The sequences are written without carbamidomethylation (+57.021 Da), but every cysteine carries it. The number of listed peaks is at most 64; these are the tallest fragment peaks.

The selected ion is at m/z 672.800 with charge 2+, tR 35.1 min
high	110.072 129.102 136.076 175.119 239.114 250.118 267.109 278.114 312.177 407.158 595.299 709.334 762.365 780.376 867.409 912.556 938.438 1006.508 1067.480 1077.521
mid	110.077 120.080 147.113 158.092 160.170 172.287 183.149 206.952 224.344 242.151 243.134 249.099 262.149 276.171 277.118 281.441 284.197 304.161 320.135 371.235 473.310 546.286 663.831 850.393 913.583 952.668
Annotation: immonium H = 110.072; immonium Y = 136.076; y1-NH3 = 158.092; y1 = 175.119; a2 = 250.118; b2 = 278.114; y2 = 312.177; b3 = 407.158; y5 = 595.299; y6 = 709.334; y7-H2O = 762.365; y7 = 780.376; y8-NH3 = 850.393; y8 = 867.409; y9 = 938.438; y10 = 1067.480
Top hit: NYEASANPADHR (99%)
PTMs: none | Monoisotopic mass: 1343.5854 Da | Intensity explained: 61% | Backbone bonds with an ion: 8 of 11 | Protein: PITH domain-containing protein 1 (PITHD1, Q9GZP4) | Protein positions: 188-199 | Precursor neutral mass: 1343.585 Da

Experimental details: Sample from Homo sapiens. The peptide ions were fragmented by HCD.